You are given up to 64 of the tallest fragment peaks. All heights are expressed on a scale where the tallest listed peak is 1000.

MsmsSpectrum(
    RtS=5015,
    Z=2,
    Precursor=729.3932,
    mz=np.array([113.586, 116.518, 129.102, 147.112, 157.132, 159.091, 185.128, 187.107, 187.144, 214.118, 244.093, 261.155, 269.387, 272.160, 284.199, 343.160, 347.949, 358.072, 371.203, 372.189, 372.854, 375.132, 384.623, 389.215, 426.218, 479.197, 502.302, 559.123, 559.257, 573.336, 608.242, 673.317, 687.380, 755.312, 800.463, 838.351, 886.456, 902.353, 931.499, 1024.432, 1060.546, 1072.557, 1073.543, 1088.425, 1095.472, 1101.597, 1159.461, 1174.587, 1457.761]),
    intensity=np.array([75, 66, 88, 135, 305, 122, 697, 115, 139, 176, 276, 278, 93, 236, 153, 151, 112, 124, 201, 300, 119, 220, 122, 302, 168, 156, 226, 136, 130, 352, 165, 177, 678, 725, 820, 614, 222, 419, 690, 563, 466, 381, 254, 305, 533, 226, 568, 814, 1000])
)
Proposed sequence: LAVNEMLNAIQNK (high)
Formula: C62H108N18O20S | Calculated mass: 1456.7708 Da | Intensity explained: 48% | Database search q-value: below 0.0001 | Protein match: Protein/nucleic acid deglycase HchA (hchA, P64312) | Residues: 280-292 | Organism: Staphylococcus aureus
Peak identities: y1 (147.112), y2 (261.155), y3 (389.215), y4 (502.302), y5 (573.336), y6 (687.380), y7 (800.463), y8 (931.499), y9 (1060.546), y10 (1174.587), b2 (185.128), b3 (284.199), y1-18 (129.102), y3-18 (371.203), y3-17 (372.189), a2 (157.132), internal VN (214.118), internal NE (244.093), internal VNE (343.160), internal NEM (375.132)

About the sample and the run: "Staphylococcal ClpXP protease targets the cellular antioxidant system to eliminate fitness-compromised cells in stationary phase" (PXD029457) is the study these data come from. The specimen is from Staphylococcus aureus. Proteolysis: trypsin. The data come from Orbitrap Fusion Lumos.